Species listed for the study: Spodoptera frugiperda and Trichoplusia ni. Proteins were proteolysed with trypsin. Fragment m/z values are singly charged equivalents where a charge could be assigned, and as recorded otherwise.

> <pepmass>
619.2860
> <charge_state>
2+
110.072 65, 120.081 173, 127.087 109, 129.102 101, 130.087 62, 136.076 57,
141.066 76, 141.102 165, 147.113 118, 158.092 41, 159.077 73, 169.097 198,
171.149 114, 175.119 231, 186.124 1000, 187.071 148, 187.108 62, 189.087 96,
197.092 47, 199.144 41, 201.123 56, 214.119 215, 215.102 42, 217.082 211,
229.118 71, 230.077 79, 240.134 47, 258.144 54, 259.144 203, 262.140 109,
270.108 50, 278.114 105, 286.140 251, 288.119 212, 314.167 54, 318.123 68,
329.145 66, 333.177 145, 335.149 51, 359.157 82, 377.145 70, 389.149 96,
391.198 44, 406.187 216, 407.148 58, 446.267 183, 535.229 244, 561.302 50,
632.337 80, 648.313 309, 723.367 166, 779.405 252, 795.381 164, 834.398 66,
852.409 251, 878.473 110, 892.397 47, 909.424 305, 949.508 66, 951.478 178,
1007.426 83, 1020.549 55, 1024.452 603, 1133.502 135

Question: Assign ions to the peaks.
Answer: immonium F (120.081), y1-NH3 (158.092), y1 (175.119), a2 (186.124), internal VD-CO (187.108), b2-NH3 (197.092), b2 (214.119), internal VD (215.102), internal DN (230.077), y2-NH3 (318.123), b3 (329.145), y2 (335.149), internal DNF (377.145), y3 (406.187), y4 (535.229), y5 (648.313), y6 (795.381), y7-NH3 (892.397), y7 (909.424), y8-NH3 (1007.426), y8 (1024.452)

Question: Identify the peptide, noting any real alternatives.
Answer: NVDNFLEAC(cam)R
ID confidence: confident
Alternatives: none found

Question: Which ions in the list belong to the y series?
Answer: y1, y2, y3, y4, y5, y6, y7 and y8.

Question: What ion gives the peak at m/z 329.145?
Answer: The ion observed at m/z 329.145 is b3. It represents the first 3 residues (NVD), charge 1+.

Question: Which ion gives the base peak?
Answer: The annotation at m/z 186.124 is a2, which stands for the first 2 residues (NV), charge 1+, minus CO.